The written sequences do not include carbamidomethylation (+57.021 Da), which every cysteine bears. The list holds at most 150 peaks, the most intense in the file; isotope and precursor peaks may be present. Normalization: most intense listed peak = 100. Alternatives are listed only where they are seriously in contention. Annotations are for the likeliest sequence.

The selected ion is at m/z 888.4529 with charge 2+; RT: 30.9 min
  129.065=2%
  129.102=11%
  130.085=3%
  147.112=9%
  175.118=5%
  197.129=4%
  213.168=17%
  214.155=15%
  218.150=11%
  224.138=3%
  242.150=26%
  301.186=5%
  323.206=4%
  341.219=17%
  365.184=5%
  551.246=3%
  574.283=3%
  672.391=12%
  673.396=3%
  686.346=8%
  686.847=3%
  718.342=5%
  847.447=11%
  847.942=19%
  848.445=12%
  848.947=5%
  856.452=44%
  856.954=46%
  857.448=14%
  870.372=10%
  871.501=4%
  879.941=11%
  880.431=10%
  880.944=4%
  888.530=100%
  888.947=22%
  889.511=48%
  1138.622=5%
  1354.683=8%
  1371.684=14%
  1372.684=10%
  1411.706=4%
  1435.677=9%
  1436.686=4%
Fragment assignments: {"147.112": "y1 +K", "218.150": "y2 +A", "365.184": "y3 +M(+15.99)", "551.246": "y5 +GE", "1435.677": "y13", "718.342": "y13^2", "242.150": "b2 +QL", "341.219": "b3 +V", "1138.622": "b10", "1411.706": "b13 +SGE", "129.102": "y1-H2O", "130.085": "y1-NH3", "301.186": "y3-CH4SO", "574.283": "y6-CH4SO", "1371.684": "y13-CH4SO", "686.346": "y13-CH4SO^2", "224.138": "b2-H2O", "323.206": "b3-H2O", "214.155": "a2", "856.452": "parent-CH4SO^2", "879.941": "parent-NH3^2", "197.129": "VP internal", "686.847": "y13-CH4SO^2 M+1", "856.954": "parent-CH4SO^2 M+1", "1372.684": "y13-CH4SO M+1", "1436.686": "y13 M+1"}
Ranking:
  QLVPQRDSTLSGEM(+15.99)AK [0.90]
Modifications: oxidation on M14
Chemical formula: C73H126N22O27S
Mass error: +1.6 ppm
Bond coverage: 7 of 15
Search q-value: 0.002
Protein: F-actin cross-linking protein (DPMN_090261, A0A9D4KXE1)
Precursor neutral mass: 1774.891 Da
Order not shown by the fragments: Q1-L2, P4-L10, G12-E13

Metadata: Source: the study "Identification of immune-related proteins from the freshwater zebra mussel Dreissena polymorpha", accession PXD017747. The sample was taken from Dreissena polymorpha. The protein sample was treated with trypsin for digestion. The spectra were recorded on Q Exactive HF.